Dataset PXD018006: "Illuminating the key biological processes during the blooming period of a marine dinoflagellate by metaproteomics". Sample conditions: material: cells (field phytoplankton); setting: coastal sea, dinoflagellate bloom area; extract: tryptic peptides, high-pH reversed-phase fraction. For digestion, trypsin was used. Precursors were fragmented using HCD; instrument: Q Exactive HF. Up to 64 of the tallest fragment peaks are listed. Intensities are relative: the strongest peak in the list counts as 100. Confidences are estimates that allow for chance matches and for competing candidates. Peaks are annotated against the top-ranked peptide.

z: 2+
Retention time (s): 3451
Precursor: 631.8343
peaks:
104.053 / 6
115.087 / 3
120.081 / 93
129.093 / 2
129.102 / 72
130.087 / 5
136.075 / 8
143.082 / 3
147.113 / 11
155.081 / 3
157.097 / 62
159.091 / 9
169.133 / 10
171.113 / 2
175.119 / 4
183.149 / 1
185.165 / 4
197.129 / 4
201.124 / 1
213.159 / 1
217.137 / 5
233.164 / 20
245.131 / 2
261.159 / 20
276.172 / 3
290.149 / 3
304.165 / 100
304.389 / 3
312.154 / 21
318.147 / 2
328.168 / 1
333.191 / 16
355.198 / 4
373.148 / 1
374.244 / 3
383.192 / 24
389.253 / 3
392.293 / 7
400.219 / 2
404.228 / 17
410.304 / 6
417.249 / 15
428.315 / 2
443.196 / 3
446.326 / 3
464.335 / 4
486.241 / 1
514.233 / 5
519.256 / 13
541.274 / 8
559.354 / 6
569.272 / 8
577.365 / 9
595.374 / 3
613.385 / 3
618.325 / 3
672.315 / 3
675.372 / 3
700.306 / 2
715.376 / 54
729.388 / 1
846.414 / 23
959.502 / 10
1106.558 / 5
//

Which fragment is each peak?
147.113 y_1 +K | 333.191 y_2 +W | 404.228 y_3 +A | 519.256 y_4 +D | 618.325 y_5 +V | 715.376 y_6 +P | 846.414 y_7 +M | 959.502 y_8 +L | 1106.558 y_9 +F | 157.097 b_1 +(+43.01)-I | 304.165 b_2 +F | 417.249 b_3 +L | 130.087 y_1-NH3 | 129.102 a_1 | 276.172 a_2 | 389.253 a_3 | 169.133 internal PV-CO | 197.129 internal PV | 217.137 internal LM-CO | 233.164 internal FL-CO | 245.131 internal LM | 261.159 internal FL | 312.154 internal PVD | 328.168 internal MPV | 373.148 internal DAW | 383.192 internal PVDA | 443.196 internal MPVD | 569.272 internal PVDAW | 104.053 imm M | 120.081 imm F | 159.091 imm W

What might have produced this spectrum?
(+43.01)-IFLMPVDAWK (90%)

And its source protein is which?
Mitochondrial carrier protein (PCOR1329_LOCUS81173, A0ABN9Y2V0, Prorocentrum cordatum), residues 126 to 135.

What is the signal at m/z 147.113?
The ion y_1 gives the peak at m/z 147.113; it corresponds to the last residue (K), charge 1+.

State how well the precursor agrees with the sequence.
Computed m/z 631.8337, giving +0.9 ppm error.

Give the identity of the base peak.
m/z 304.165 is b_2: the first 2 residues (IF), charge 1+.